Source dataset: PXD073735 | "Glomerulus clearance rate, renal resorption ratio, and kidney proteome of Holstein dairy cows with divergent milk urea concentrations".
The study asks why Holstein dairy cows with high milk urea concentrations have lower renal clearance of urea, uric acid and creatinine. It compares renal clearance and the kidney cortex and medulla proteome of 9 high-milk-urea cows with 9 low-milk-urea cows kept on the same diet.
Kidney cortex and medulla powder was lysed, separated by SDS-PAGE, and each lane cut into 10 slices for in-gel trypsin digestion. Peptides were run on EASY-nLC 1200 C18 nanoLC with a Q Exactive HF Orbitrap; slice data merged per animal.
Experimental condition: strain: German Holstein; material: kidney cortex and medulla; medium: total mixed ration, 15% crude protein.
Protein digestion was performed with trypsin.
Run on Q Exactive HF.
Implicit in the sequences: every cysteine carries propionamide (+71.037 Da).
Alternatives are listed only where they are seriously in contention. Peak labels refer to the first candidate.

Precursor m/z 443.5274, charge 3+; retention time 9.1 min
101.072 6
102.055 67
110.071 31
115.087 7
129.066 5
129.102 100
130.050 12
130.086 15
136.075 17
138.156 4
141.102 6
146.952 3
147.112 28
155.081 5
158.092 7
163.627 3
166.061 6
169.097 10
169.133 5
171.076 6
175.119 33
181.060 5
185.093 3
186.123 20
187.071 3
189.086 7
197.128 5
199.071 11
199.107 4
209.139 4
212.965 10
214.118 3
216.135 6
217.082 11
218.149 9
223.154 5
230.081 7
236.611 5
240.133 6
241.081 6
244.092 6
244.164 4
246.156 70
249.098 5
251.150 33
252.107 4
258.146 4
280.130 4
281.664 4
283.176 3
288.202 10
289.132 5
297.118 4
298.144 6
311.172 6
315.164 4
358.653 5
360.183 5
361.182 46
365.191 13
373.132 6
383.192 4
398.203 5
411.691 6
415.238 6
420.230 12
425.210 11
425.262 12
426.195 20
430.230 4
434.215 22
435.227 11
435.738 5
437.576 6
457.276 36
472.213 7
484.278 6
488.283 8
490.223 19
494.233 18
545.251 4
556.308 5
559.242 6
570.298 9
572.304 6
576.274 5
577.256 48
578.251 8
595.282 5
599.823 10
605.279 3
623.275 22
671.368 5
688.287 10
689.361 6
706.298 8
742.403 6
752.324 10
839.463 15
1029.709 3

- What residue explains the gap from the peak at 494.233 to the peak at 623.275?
  The gap equals 129.042 and corresponds to glutamate (E), which has a residue mass of 129.043.

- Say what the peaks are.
  * 175.12 = y(1)+ +R
* 246.16 = y(2)+ +A
* 361.18 = y(3)+ +D
* 490.22 = y(4)+ +E
* 577.26 = y(5)+ +S
* 289.13 = y(5)++
* 706.30 = y(6)+ +E
* 251.15 = b(2)+ +LH
* 365.19 = b(3)+ +N
* 494.23 = b(4)+ +E
* 623.28 = b(5)+ +E
* 752.32 = b(6)+ +E
* 158.09 = y(1)-NH3+
* 472.21 = y(4)-H2O+
* 236.61 = y(4)-H2O++
* 559.24 = y(5)-H2O+
* 280.13 = y(5)-H2O++
* 688.29 = y(6)-H2O+
* 223.15 = a(2)+
* 595.28 = a(5)+
* 373.13 = internal NEE
* 102.06 = immonium E
* 110.07 = immonium H

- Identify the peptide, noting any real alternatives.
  {"LHNEEESEDAR": "high"}

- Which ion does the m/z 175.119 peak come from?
  The peak at m/z 175.119 is the ion y(1)+, which here means the last residue (R), charge 1+.

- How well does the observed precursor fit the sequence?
  The calculated m/z comes out at 443.5286, for an error of -2.8 ppm.